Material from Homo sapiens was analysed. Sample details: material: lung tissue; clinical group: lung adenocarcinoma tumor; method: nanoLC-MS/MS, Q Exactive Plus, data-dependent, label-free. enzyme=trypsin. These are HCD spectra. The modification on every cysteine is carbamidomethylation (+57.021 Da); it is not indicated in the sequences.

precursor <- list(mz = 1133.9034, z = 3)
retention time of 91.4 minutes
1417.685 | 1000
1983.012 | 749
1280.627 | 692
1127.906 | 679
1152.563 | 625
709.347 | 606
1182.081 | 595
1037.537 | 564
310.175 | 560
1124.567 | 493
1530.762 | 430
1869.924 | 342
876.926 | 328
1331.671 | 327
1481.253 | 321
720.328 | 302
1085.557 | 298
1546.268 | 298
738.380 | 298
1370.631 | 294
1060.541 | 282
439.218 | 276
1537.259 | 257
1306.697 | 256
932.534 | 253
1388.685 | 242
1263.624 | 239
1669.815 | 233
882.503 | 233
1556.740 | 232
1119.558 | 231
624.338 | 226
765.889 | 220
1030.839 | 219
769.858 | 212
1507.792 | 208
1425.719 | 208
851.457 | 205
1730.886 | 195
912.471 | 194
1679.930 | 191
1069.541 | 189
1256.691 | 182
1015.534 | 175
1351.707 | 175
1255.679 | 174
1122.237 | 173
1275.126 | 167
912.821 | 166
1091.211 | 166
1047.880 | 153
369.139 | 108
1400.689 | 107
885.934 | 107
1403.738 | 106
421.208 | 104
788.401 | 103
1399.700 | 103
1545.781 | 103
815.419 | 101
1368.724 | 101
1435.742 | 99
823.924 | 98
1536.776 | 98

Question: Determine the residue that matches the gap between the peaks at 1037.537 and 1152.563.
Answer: A gap of 115.026 fits aspartate (D), residue mass 115.027.

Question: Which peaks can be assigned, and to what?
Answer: 310.175 [y2], 439.218 [y3], 624.338 [y5], 738.380 [y6], 851.457 [y7], 1037.537 [y8], 1152.563 [y9], 1280.627 [y10], 1417.685 [y11], 709.347 [y11++], 1530.762 [y12], 765.889 [y12++], 815.419 [y13++], 1730.886 [y14], 1015.534 [y17++], 1425.719 [y24++], 1370.631 [b11], 1556.740 [b13], 1669.815 [b14], 885.934 [b15++], 1869.924 [b16], 1983.012 [b17], 1060.541 [b18++], 1124.567 [b19++], 1182.081 [b20++], 1275.126 [b21++], 1331.671 [b22++], 1388.685 [b23++], 1481.253 [b25++], 1545.781 [b26++], 421.208 [y3-H2O], 1263.624 [y10-NH3], 1399.700 [y11-H2O], 369.139 [b3-H2O], 720.328 [b12-H2O++], 769.858 [b13-H2O++], 876.926 [b15-H2O++], 1536.776 [b26-H2O++], 1537.259 [b26-NH3++], 1127.906 [prec-H2O+++]

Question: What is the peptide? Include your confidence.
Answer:
1) EEQYN(+0.98)STYRVVSVLTVLHQDWLNGKEYK	high

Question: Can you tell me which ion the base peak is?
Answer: The signal at m/z 1417.685 is annotated y11: the last 11 residues (HQDWLNGKEYK), charge 1+.

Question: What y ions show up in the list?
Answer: y2, y3, y5, y6, y7, y8, y9, y10, y11, y12, y13, y14, y17 and y24.

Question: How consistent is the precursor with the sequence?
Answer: Error +3.0 ppm vs. calculated m/z 1133.9000.

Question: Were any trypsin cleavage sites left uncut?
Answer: The chain stayed uncut after R9 and K25, which makes 2.